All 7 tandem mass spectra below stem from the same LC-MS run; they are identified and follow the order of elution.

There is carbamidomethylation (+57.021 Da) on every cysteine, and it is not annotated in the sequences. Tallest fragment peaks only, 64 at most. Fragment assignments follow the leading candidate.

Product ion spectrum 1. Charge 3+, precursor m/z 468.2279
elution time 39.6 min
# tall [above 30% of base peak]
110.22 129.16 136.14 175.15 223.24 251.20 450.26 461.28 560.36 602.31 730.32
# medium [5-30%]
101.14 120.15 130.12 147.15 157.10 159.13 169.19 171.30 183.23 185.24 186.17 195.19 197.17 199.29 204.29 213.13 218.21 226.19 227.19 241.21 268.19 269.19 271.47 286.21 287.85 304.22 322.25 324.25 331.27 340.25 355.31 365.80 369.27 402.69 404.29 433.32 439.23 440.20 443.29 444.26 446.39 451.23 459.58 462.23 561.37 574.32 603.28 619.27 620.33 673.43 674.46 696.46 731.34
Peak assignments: 461.28 y4; 560.36 y5; 730.32 b6; 110.22 Imm-H; 136.14 Imm-Y; 602.31 b5; 175.15 y1; 462.23 y4 iso1; 561.37 y5 iso1; 731.34 b6 iso1; 195.19 b2; 673.43 y6 or y11++; 439.23 b4; 603.28 b5 iso1; 365.80 b6++; 404.29 y3; 324.25 b3; 157.10 y1-H2O; 286.21 y2-NH3
Match: GHEDYQIVGTQR (0.99)
Mods: none
Formula: C59H91N19O21
Backbone bonds with an ion: 9 of 11
Residues the ladder does not order: G1-H2, T10-Q11

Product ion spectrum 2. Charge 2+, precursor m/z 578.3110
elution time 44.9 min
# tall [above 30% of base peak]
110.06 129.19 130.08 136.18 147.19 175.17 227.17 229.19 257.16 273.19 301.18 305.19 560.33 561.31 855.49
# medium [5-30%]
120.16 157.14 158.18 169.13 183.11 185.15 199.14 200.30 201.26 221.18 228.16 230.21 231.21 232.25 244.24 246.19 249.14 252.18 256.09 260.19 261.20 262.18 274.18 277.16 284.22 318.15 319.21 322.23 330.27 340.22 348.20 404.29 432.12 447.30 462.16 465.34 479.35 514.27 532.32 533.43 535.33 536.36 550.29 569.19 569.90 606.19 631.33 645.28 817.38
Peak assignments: 273.19 a2; 301.18 b2; 129.19 y1-H2O; 855.49 y8; 136.18 Imm-Y; 147.19 y1; 532.32 y5; 514.27 y5-H2O; 246.19 y2; 645.28 y6
Match: HYPILDGNVK (0.99)
Mods: none
Formula: C53H82N14O15
Backbone bonds with an ion: 5 of 9
Residues the ladder does not order: H1-Y2, P3-I4, D6-N8

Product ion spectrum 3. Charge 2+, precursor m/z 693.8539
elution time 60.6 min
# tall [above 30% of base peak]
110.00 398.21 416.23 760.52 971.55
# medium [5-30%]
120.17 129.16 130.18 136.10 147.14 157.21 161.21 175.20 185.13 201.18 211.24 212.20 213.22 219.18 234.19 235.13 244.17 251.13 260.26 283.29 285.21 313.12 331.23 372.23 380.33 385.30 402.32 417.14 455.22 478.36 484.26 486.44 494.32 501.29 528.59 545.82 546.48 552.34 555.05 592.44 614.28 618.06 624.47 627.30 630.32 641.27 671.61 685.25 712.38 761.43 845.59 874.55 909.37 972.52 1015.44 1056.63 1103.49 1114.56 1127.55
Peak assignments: 110.00 Imm-H; 416.23 b3; 971.55 y9; 398.21 b3-H2O or b7++; 760.52 y7; 147.14 y1; 120.17 Imm-F; 555.05 y10++; 129.16 y1-H2O; 260.26 y2; 331.23 y3; 909.37 b8; 455.22 b8++; 972.52 y9 iso1; 251.13 a2; 874.55 y8; 1127.55 b10; 627.30 b5; 592.44 y5; 478.36 y4; 417.14 b3 iso1; 1056.63 b9; 761.43 y7 iso1; 486.44 y9++
Match: MFHPNPANFALK (0.99)
Mods: none
Formula: C65H95N17O15S
Backbone bonds with an ion: 9 of 11
Protein: Peptidase M15 (SPN3US_0158, G5DEQ1)
Residues: 1-12
Residues the ladder does not order: M1-F2, P6-A7

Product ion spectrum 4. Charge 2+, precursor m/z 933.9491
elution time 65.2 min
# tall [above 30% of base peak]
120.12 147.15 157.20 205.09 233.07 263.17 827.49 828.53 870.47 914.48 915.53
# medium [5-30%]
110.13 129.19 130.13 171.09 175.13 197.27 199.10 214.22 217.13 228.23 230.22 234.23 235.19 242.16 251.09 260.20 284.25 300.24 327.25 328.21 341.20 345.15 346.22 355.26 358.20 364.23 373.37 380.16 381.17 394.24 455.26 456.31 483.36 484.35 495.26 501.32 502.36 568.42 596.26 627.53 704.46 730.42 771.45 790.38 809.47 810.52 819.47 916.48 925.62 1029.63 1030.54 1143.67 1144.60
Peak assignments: 205.09 a2; 233.07 b2; 827.49 y7; 914.48 y8; 120.12 Imm-F; 147.15 y1; 260.20 y2; 501.32 y4; 129.19 y1-H2O; 242.16 y2-H2O; 373.37 y3; 495.26 b4; 484.35 y4-NH3; 1143.67 y10; 1029.63 y9; 483.36 y4-H2O; 730.42 y6; 355.26 y3-H2O; 596.26 b5; 809.47 y7-H2O; 380.16 b3
Match: TMFDTQNDSPTQQLLK (0.99)
Mods: none
Formula: C79H127N21O29S
Backbone bonds with an ion: 13 of 15
Protein: Putative virion structural protein 6 (SPN3US_0062, G5DEF5)
Residues: 80-95
Residues the ladder does not order: T1-M2, T11-Q12

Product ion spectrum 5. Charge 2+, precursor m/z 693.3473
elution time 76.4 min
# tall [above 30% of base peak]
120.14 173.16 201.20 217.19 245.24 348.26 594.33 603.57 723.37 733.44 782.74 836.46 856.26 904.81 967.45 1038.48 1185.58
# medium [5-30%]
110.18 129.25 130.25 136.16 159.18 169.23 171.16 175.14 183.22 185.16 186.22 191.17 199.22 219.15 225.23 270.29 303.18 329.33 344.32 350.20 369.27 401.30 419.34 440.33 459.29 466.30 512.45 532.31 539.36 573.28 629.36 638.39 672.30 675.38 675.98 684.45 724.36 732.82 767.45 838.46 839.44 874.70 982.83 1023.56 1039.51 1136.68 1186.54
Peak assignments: 173.16 a2; 967.45 y7; 201.20 b2; 723.37 y5; 836.46 y6; 1185.58 y9; 1038.48 y8; 120.14 Imm-F; 594.33 y4; 348.26 b3; 175.14 y1; 419.34 b4; 466.30 y3; 303.18 y2; 183.22 b2-H2O; 136.16 Imm-Y; 724.36 y5 iso1; 1186.54 y9 iso1; 401.30 b4-H2O; 532.31 b5-H2O; 1039.51 y8 iso1; 684.45 precursor-H2O++
Match: TVFAMLEQYQR (0.99)
Mods: none
Formula: C62H96N16O18S
Backbone bonds with an ion: 9 of 10
Protein: Uncharacterized protein (SPN3US_0221, G5DEW4)
Residues: 135-145
Residues the ladder does not order: T1-V2

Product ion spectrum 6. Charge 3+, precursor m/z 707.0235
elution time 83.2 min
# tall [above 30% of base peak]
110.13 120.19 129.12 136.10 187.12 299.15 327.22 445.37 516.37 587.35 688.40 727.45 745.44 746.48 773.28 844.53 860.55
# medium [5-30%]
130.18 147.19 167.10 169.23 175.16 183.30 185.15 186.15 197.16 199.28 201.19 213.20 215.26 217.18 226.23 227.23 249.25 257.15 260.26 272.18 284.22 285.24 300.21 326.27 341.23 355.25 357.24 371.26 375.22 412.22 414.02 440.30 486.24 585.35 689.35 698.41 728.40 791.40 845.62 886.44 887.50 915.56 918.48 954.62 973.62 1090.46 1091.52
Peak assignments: 745.44 y8; 129.12 y1-H2O; 746.48 y8 iso1; 844.53 y9; 445.37 y4; 516.37 y5; 587.35 y6; 773.28 b8-H2O; 688.40 y7; 727.45 y8-H2O; 1090.46 b11; 886.44 b9-H2O; 147.19 y1; 371.26 y3-NH3; 845.62 y9 iso1; 1091.52 b11 iso1; 486.24 b5-H2O; 915.56 y10; 791.40 b8; 375.22 b4; 357.24 b4-H2O; 260.26 y2
Match: SGETEDATIADLAVGTAAGQIK via the M+1 peak (0.90)
Mods: none
Formula: C88H148N24O36
Backbone bonds with an ion: 12 of 21
Residues the ladder does not order: S1-T4, E5-T8, I9-D11, G19-Q20

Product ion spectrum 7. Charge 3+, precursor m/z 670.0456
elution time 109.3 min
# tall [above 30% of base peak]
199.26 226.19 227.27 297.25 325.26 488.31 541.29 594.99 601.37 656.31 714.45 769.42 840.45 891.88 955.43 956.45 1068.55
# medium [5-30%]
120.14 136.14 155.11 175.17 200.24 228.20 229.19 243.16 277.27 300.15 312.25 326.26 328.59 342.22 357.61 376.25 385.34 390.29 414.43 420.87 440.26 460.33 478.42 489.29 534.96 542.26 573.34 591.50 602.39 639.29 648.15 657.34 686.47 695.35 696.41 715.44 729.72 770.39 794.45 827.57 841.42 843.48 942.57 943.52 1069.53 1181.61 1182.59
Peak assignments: 199.26 a2; 955.43 y8; 594.99 y16+++; 656.31 y5; 714.45 b7; 891.88 y16++; 956.45 y8 iso1; 541.29 y4; 840.45 y7; 1068.55 y9; 769.42 y6; 729.72 y12++; 1069.53 y9 iso1; 715.44 b7 iso1; 657.34 y5 iso1; 420.87 y7++; 1181.61 y10; 841.42 y7 iso1; 478.42 y8++; 175.17 y1; 1182.59 y10 iso1; 534.96 y9++; 385.34 y6++; 648.15 y11++; 770.39 y6 iso1; 686.47 a7; 591.50 y10++; 312.25 y2; 440.26 y3; 542.26 y4 iso1; 827.57 b8; 136.14 Imm-Y
Match: LLPGAVYLLIDAIDTQHR (0.99)
Mods: none
Formula: C92H150N24O26
Backbone bonds with an ion: 13 of 17
Residues the ladder does not order: P3-V6

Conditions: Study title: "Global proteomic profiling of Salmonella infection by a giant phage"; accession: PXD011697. The sample originates from Salmonella phage SPN3US. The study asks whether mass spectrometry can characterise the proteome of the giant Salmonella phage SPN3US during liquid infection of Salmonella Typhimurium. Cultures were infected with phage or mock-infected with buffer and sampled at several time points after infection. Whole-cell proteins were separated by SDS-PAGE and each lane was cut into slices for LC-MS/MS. Digestion of the proteins employed trypsin. Mass spectrometer used: Orbitrap Fusion Lumos. MS2 resolution: low (0.5 m/z tolerance).